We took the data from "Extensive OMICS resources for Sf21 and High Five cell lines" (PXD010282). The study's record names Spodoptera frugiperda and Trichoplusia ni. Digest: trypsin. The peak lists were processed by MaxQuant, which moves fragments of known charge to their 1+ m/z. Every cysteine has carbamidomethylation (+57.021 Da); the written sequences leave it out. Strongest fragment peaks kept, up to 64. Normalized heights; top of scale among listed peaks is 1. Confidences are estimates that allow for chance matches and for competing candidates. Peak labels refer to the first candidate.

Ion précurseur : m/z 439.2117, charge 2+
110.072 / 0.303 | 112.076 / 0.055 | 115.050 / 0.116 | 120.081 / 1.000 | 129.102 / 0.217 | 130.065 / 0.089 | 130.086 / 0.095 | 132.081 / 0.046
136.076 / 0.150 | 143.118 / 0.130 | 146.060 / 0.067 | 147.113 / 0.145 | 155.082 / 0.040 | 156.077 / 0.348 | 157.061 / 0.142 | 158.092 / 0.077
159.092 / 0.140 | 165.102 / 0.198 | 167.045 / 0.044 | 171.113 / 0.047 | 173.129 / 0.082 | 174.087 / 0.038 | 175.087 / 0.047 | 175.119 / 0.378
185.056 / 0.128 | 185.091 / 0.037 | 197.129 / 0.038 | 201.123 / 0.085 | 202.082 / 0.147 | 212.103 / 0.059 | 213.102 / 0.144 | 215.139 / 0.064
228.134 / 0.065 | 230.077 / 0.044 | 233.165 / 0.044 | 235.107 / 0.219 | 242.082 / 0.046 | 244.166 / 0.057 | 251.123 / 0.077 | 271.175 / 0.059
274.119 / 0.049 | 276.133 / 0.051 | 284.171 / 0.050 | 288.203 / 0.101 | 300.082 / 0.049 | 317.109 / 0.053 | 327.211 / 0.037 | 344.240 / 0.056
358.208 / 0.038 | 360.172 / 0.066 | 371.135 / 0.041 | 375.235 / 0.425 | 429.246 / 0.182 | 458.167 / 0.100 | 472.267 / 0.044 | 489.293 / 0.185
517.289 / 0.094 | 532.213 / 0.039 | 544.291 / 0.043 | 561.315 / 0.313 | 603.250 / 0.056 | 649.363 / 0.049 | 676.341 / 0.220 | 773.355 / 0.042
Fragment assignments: 175.12 y1 | 288.20 y2 | 375.24 y3 | 561.32 y4 | 676.34 y5 | 202.08 b2 | 317.11 b3 | 158.09 y1-NH3 | 271.18 y2-NH3 | 358.21 y3-NH3 | 544.29 y4-NH3 | 773.36 y6-NH3 | 185.06 b2-NH3 | 300.08 b3-NH3 | 174.09 a2 | 159.09 immonium W
Peptide: SNDWSLR
Confidence in the match: 0.99
Close rivals: none
Modifications: none
Calculated monoisotopic mass: 876.4090 Da
Mass error: -0.2 ppm
Matched intensity: 29%
Backbone bonds with an ion: 5 of 6
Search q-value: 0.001
Protein match: GPI transamidase component PIG-T (LOC126911522, A0A2H1VA38)
Taxon: Spodoptera frugiperda
Stretches of unproven order: S1-N2